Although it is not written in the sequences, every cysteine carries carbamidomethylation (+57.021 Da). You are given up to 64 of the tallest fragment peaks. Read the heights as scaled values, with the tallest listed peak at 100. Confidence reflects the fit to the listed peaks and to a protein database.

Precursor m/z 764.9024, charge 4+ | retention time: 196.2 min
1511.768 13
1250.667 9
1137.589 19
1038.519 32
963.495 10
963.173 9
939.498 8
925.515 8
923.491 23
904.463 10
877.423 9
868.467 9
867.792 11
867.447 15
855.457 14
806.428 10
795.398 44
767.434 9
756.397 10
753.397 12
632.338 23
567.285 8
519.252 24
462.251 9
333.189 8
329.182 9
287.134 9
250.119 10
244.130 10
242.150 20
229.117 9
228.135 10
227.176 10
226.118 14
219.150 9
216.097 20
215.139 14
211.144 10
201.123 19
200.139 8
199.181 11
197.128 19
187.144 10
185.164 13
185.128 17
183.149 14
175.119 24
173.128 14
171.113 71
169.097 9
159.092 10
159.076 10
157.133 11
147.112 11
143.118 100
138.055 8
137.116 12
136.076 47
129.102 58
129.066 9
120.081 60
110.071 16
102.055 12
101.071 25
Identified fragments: 143.12 is a2 | 171.11 is b2 | 120.08 is immonium F | 136.08 is immonium Y | 795.40 is y7 | 1038.52 is y9 | 101.07 is immonium Q | 519.25 is y5 | 175.12 is y1 | 923.49 is y8 | 632.34 is y6 | 242.15 is b3 | 216.10 is int(SQ) | 201.12 is int(SI) | 1137.59 is y10 | 867.45 is y23 3+ | 173.13 is int(SI-CO) | 855.46 is y16 2+ | 1511.77 is y14 | 102.06 is immonium E | 159.08 is int(AS) | 244.13 is int(DK) | 287.13 is int(ASQ) | 462.25 is y8 2+ | 329.18 is b4 | 229.12 is int(LD) | 1250.67 is y11 | 333.19 is y3
Sequence: AVASQLDCNFLKVVSSSIVDKYIGESAR
Match confidence: 99%
PTMs: only the fixed ones; Elemental formula: C133H218N36O44S; Error: +5.1 ppm; Explained intensity: 61%; Backbone bonds with an ion: 15 of 27; Protein's organism: Homo sapiens; Measured neutral mass: 3055.580 Da

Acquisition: Source organism: Homo sapiens. Cleavage enzyme: trypsin. The fragmentation method was HCD.